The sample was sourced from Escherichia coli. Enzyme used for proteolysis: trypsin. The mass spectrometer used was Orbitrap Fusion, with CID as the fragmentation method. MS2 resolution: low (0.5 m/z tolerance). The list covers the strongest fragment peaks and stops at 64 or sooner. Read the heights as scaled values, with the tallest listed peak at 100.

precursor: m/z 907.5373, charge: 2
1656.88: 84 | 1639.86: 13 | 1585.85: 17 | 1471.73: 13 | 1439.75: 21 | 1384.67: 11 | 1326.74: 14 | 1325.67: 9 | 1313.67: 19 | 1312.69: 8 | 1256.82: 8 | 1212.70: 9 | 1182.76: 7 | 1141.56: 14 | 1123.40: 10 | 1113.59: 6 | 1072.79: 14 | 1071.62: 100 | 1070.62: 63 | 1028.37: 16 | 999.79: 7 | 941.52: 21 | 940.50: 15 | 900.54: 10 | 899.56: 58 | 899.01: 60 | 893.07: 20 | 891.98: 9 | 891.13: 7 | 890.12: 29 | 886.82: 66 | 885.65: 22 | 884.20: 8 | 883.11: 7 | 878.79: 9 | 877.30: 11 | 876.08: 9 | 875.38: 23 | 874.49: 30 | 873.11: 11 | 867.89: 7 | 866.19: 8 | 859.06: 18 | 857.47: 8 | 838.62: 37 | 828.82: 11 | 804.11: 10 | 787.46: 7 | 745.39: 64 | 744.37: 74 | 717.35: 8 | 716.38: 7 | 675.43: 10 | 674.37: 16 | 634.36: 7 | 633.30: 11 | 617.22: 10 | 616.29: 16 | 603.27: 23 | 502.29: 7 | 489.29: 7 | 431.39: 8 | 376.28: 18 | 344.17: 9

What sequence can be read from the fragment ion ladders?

Precursor m/z = 907.5373, charge = 2+, neutral mass = 1813.060 Da.

y series, C-terminal end first, starting from the mass of water plus a proton (19.018):
y1 376.28: +357.26 = K(+229.16)
y2 489.29: +113.01 = L/I
y3 603.27: +113.98 = N
y4 674.37: +71.10 = A
y5 787.46: +113.09 = L/I
y6 874.49: +87.03 = S
y8 1070.62: +196.13 = a gap consistent with P + V
y ion 1312.69: +242.07 = a gap consistent with E + L/I, or N + Q
Step from the last y ion to MH+: 501.38 = a gap that this step does not resolve

b-ion series, N-terminus onward, starting at 1.007 (a proton):
b1 344.17: +343.16 = N with the terminal +229.16
b3 502.29: +158.12 = a gap consistent with A + S, or G + T
b ion 616.29: +114.00 = maybe N, or G + G
b ion 744.37: +128.08 = Q
b ion 940.50: +196.13 = a gap consistent with P + V
b ion 1325.67: +385.17 = a gap that this step does not resolve
Last b ion to whole peptide (MH+, less water): 470.39 = a gap consistent with K(+229.16) + L/I

What the steps support is [+229.1629]-N[158.12][114.00]Q[196.13]SLANLK[+229.1629]; they leave the rest open. Mass does not tell L from I, so L stands for either.

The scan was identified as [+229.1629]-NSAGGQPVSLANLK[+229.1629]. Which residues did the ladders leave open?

The gap of 158.12 is SA, calculated 158.069.
The gap of 114.00 is GG, calculated 114.043.
The gap of 196.13 is PV, calculated 196.121.
Its calculated mass is 1813.046 Da, and the precursor gives 1813.060.

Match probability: 0.99
Ion assignments:
- b_6, 744.37
- y_8, 1070.62
- y_6, 874.49
- y_3, 603.27
- y_1, 376.28
- b_5, 616.29
- y_4, 674.37
- b_8, 940.50
- b_12, 1325.67
- b_1, 344.17
- y_11, 1312.69
- y_6-NH3, 857.47
- b_3, 502.29
- y_5, 787.46
- y_2, 489.29
- a_6, 716.38